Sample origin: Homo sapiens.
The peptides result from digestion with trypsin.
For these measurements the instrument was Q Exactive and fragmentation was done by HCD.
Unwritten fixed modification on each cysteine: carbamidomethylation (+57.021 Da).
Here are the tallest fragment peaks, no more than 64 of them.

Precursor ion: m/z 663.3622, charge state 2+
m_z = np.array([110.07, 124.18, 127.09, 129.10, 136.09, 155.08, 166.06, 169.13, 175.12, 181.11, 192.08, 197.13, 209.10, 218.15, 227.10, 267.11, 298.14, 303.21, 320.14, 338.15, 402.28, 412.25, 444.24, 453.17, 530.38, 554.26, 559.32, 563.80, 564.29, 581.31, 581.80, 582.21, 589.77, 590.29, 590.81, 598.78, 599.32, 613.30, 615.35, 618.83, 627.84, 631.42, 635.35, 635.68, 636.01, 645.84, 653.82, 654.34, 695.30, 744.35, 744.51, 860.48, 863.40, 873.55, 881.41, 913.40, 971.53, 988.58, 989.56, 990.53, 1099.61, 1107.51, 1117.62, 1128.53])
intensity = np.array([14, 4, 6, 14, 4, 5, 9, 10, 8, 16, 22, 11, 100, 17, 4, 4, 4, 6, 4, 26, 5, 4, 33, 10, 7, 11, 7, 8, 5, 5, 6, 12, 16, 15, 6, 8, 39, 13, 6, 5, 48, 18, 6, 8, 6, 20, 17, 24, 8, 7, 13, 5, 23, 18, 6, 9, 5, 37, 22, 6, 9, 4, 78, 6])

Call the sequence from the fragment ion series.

For the precursor at m/z 663.3622 in charge state 2+, the neutral mass is 1324.710 Da.

With water plus a proton (19.018) as the starting point, the y ladder from the C-terminus reads:
y2 303.21: +284.19 = tentatively K + R, order unknown
y3 402.28: +99.07 = V
y4 530.38: +128.10 = K
y5 631.42: +101.04 = T
y6 744.51: +113.09 = L/I
y7 873.55: +129.04 = E
y8 988.58: +115.03 = maybe D
y9 1117.62: +129.04 = E
Subtract the last y ion from the whole peptide (MH+): 208.10 = tentatively A + H, order unknown

b series, N-terminal residue first, counted from a proton (1.007):
b2 209.10: +208.09 = tentatively A + H, order unknown
b3 338.15: +129.05 = E
b4 453.17: +115.02 = maybe D
b5 582.21: +129.04 = E
b6 695.30: +113.09 = L/I

Combined: <gap 208.09>E<gap 115.02>ELTKV<gap 284.19>. These steps give only the mass of each gap. Mass does not tell L from I, so L stands for either.

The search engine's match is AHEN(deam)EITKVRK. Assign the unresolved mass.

208.09 Da is AH, whose residues add up to 208.096.
115.02 Da is N(deam), whose residues add up to 115.027.
284.19 Da is RK, whose residues add up to 284.196.
Peptide mass: 1324.710 Da (calculated).

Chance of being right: 99%
Interpreted peaks:
110.07	Imm-H
129.10	y1-H2O
181.11	a2
209.10	b2
267.11	int HE
303.21	y2
320.14	b3-H2O
338.15	b3
402.28	y3
453.17	b4
530.38	y4
559.32	y9++
581.31	b10-H2O++
582.21	b5
618.83	y10-H2O++
627.84	y10++
631.42	y5
695.30	b6
744.51	y6
873.55	y7
988.58	y8
1099.61	y9-H2O
1117.62	y9